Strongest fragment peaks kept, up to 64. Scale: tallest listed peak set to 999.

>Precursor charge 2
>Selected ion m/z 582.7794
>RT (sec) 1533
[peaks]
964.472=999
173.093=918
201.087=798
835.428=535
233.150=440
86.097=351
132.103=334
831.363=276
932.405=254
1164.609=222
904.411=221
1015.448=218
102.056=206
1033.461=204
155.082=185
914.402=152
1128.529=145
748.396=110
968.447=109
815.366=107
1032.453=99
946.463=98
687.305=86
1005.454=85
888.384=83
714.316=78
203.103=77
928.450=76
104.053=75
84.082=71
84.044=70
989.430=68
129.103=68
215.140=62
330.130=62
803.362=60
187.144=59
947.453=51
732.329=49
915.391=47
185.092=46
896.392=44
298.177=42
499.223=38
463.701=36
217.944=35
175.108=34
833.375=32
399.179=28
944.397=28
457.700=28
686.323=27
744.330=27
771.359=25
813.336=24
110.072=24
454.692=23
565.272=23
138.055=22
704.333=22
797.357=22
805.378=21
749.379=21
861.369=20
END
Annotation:
immonium E-H2O	84.044
immonium L/I	86.097
immonium E	102.056
y(1)	132.103
a(2)	173.093
internal TT-CO	175.108
internal TT-H2O	185.092
b(2)	201.087
internal TT	203.103
y(2)-H2O	215.140
y(2)	233.150
b(3)	330.130
b(9)-H2O(2+)	457.700
b(6)	687.305
b(7)	744.330
y(7)	748.396
a(8)	803.362
b(8)	831.363
y(8)	835.428
a(9)	904.411
b(9)-H2O	914.402
b(9)-NH3	915.391
b(9)	932.405
y(9)-H2O	946.463
y(9)-NH3	947.453
y(9)	964.472
b(10)-H2O	1015.448
b(10)	1033.461
Top hit: AEESNRGSTTI 99%
Calculated monoisotopic mass: 1163.5418 Da
Error: +2.1 ppm
Intensity explained: 76%
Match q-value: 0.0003
Protein match: MORC family CW-type zinc finger protein 4 (MORC4, Q8TE76)
Position in protein: 671-681
Species: Homo sapiens
Neutral mass: 1163.544 Da

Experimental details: Species sampled: Homo sapiens. The sample: extract: MHC class I immunoprecipitated peptides. Digestion protocol: none (no protease). Instrument for these spectra: orbitrap.